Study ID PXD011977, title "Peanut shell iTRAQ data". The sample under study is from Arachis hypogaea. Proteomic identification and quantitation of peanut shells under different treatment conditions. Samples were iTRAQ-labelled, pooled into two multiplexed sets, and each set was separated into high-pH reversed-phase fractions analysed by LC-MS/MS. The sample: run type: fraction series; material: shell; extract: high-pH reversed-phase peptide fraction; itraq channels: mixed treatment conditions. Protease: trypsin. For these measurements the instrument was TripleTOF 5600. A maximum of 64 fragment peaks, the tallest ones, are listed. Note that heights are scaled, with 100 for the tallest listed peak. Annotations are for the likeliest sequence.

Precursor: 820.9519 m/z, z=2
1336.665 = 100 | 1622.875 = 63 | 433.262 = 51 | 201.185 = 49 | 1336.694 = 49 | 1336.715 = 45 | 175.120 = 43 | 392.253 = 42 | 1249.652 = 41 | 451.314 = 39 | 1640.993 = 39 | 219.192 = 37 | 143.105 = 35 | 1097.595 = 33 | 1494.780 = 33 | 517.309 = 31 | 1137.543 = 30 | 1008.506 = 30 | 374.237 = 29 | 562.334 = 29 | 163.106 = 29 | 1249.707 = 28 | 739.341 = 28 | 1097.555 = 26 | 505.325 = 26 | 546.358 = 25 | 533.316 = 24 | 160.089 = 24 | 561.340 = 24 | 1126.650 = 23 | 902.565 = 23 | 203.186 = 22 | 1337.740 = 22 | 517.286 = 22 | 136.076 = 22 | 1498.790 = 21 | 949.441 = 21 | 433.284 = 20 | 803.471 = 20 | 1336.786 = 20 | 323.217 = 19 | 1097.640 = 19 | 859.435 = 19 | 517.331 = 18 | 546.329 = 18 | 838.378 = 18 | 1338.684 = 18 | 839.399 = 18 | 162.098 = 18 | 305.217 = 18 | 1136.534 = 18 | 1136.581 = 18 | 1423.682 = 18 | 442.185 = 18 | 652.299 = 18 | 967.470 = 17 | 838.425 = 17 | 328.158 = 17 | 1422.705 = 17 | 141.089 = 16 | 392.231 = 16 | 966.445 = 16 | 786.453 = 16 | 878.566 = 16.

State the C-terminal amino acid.
Arginine, symbol R.

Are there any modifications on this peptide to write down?
Yes, list an iTRAQ 8-plex tag on the N-terminus.

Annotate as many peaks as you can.
imm(Y): 136.076
y1: 175.120
b2: 505.325
y6: 652.299
y7: 739.341
b5-NH3: 786.453
b6: 902.565
y9-NH3: 949.441
y9: 966.445
y11: 1136.581
y12: 1249.652

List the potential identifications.
(itraq8)-SLGLQVSAAGYDR
Posterior probability: 99%
Lower-ranked matches: none